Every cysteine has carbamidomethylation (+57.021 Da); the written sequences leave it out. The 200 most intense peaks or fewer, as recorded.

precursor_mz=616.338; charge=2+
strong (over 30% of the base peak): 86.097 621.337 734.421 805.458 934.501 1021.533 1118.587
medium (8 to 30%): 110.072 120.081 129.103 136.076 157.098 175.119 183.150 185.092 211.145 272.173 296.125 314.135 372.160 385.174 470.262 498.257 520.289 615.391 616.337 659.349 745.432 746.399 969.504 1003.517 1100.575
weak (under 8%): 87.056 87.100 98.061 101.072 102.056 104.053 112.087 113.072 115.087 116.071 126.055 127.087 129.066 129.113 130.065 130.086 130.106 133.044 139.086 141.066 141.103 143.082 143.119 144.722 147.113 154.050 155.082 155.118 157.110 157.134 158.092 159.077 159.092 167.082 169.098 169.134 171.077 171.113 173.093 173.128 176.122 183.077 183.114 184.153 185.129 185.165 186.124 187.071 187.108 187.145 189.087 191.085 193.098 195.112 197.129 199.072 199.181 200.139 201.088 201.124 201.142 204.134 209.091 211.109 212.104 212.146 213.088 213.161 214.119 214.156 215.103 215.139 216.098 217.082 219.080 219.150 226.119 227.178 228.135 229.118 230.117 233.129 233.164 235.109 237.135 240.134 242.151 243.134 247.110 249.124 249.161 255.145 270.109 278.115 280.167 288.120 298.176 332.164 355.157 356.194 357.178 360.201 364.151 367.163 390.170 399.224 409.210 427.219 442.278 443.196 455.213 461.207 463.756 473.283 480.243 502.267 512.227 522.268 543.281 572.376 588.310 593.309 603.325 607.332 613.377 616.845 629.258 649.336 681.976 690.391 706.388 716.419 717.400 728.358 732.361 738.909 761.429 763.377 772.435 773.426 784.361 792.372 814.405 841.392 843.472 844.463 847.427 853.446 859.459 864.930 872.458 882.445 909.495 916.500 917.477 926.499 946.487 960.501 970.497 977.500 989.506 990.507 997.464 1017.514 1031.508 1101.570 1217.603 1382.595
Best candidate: LPSEALTFTPR
How sure: 99%
Alternative assignments: none
Formula: C56H90N14O17
Bonds covered: 10 of 10
Order not fixed by the main ion series: none
Explained peaks:
86.097 imm L/I
87.100 imm L/I 13C
102.056 imm E
112.087 imm R-NH3
120.081 imm F
129.113 imm R
157.098 internal-PS-CO
157.110 y1-H2O
157.134 internal-AL-CO
158.092 y1-NH3
167.082 internal-PS-H2O
173.093 internal-EA-CO
175.119 y1
176.122 y1 13C
183.077 internal-EA-H2O
183.150 a2
184.153 a2 13C
185.092 internal-PS
185.129 internal-AL
187.145 internal-LT-CO
189.087 internal-SE-CO
197.129 internal-LT-H2O
199.072 internal-SE-H2O
201.088 internal-EA
211.145 b2
212.146 b2 13C
215.139 internal-LT
217.082 internal-SE
249.124 internal-TF
255.145 y2-NH3
270.109 internal-SEA-H2O
272.173 y2
280.167 b3-H2O
288.120 internal-SEA
296.125 internal-PSE-H2O
298.176 b3
314.135 internal-PSE
356.194 y3-NH3
385.174 internal-PSEA
399.224 a4
409.210 b4-H2O
427.219 b4
470.262 a5
480.243 b5-H2O
498.257 b5
502.267 y9-H2O++
520.289 y4
603.325 y5-H2O
607.332 parent-H2O++
616.337 parent++
621.337 y5
717.400 y6-NH3
734.421 y6
805.458 y7
859.459 b8
917.477 y8-NH3
934.501 y8
960.501 b9
1003.517 y9-H2O
1021.533 y9
1100.575 y10-H2O
1101.570 y10-H2O 13C
1118.587 y10

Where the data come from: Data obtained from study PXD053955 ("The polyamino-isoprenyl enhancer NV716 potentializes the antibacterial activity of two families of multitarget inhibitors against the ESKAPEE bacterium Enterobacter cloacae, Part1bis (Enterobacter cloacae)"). In terms of species, the sample is from Enterobacter cloacae. Sample conditions: strain: ATCC 23355; material: cell lysate; extract: streptavidin enrichment of click-labelled proteins. enzyme=trypsin. Instrument = Q Exactive Plus. These are deconvoluted peaks, so an ion of higher charge, the precursor included, can appear at its 1+ m/z.